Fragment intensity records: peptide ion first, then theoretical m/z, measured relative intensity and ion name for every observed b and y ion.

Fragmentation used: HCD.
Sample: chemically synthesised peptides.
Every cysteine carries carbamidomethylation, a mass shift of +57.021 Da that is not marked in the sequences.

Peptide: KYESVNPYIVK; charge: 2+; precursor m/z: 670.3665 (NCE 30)
147.113 383 y1
246.181 561 y2
292.166 219 b2
359.265 164 y3
361.179 68 b6 2+
409.706 178 b7 2+
421.208 137 b3
491.237 137 b8 2+
522.329 41 y4
547.779 27 b9 2+
597.314 14 b10 2+
606.319 41 y10 2+
607.309 110 b5
619.381 507 y5
721.352 547 b6
733.424 315 y6
818.404 55 b7
832.493 137 y7
919.525 547 y8
981.468 411 b8
1048.567 999 y9
1094.552 493 b9
1193.620 178 b10
1211.631 931 y10

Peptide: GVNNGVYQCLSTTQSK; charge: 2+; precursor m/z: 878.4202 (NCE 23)
147.113 40 y1
157.097 30 b2
234.145 140 y2
271.140 90 b3
362.203 100 y3
385.183 120 b4
442.204 90 b5
463.251 150 y4
541.273 180 b6
564.299 140 y5
608.287 20 y10 2+
651.331 320 y6
686.332 30 y12 2+
704.336 60 b7
743.354 100 y13 2+
764.415 110 y7
800.375 360 y14 2+
832.395 60 b8
924.445 310 y8
992.425 30 b9
1052.504 340 y9
1105.510 60 b10
1192.542 30 b11
1215.567 999 y10
1293.589 20 b12
1314.636 90 y11
1371.657 170 y12
1394.637 20 b13
1485.700 60 y13
1522.695 30 b14
1609.728 10 b15

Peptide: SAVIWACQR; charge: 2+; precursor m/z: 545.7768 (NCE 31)
159.076 160 b2
175.119 40 y1
258.145 470 b3
303.178 20 y2
360.666 40 y5 2+
371.229 60 b4
417.208 30 y6 2+
463.208 110 y3
534.245 420 y4
557.308 20 b5
720.325 999 y5
833.409 480 y6
932.477 80 y7

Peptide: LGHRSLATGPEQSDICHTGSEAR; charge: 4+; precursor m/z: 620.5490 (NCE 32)
246.156 150 y2
332.698 90 b6 2+
368.217 130 b7 2+
379.183 120 y7 2+
418.741 100 b8 2+
447.251 180 b9 2+
459.198 70 y8 2+
515.740 90 y9 2+
519.252 200 y5
529.567 290 y14 3+
548.574 80 y15 3+
551.305 80 b5
560.299 90 b11 2+
573.254 100 y10 2+
616.770 280 y11 2+
620.300 999 y6
620.632 120 b17 3+
664.389 90 b6
680.799 160 y12 2+
725.358 80 b14 2+
735.426 280 b7
745.320 170 y13 2+
757.359 140 y7
789.368 80 y22 3+
793.847 330 y14 2+
822.358 260 y15 2+
836.474 120 b8
872.881 100 y16 2+
893.495 320 b9
917.389 120 y8
1030.474 60 y9
1145.500 70 y10